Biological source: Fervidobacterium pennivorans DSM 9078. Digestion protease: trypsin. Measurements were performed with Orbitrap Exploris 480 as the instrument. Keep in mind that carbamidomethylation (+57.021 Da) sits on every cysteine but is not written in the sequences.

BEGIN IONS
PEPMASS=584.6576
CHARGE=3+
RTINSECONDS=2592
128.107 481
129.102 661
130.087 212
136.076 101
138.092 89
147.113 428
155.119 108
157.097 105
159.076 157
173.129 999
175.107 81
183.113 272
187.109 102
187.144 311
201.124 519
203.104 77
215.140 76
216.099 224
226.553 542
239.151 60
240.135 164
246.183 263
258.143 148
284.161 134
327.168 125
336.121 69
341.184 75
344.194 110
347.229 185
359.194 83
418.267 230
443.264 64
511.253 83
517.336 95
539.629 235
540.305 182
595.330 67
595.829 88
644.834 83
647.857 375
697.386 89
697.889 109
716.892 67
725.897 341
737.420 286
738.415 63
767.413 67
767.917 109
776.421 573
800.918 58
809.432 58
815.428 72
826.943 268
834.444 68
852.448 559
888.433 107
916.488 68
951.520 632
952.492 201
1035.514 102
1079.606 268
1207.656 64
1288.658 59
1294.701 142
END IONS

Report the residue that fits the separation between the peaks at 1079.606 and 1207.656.
They sit 128.050 apart, and that matches glutamine (Q) (residue mass 128.059).

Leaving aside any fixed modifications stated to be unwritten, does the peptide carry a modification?
No, none to report.

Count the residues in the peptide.
17 amino acid residues.

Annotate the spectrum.
147.11 y1 +K | 246.18 y2 +V | 347.23 y3 +T | 418.27 y4 +A | 517.34 y5 +V | 737.42 y7 +GY | 852.45 y8 +D | 951.52 y9 +V | 1079.61 y10 +K | 540.31 y10++ | 1207.66 y11 +Q | 1294.70 y12 +S | 647.86 y12++ | 697.39 y13++ +V | 725.90 y14++ +G | 776.42 y15++ +T | 826.94 y16++ +T | 201.12 b2 +VT | 359.19 b4 +TG | 129.10 y1-H2O | 130.09 y1-NH3 | 834.44 y8-H2O | 595.33 y11-H2O++ | 595.83 y11-NH3++ | 716.89 y14-H2O++ | 767.41 y15-H2O++ | 767.92 y15-NH3++ | 183.11 b2-H2O | 284.16 b3-H2O | 341.18 b4-H2O | 173.13 a2 | 157.10 internal GV | 159.08 internal TG | 175.11 internal TT-CO | 187.11 internal VS | 203.10 internal TT | 216.10 internal SQ | 240.14 internal TGV-H2O | 258.14 internal TGV | 336.12 internal DGY | 344.19 internal SQK | 443.26 internal VSQK | 136.08 immonium Y | 697.89 y13++ isotope

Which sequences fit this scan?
{"VTTGVSQKVDGYVATVK": "very strong, 99%"}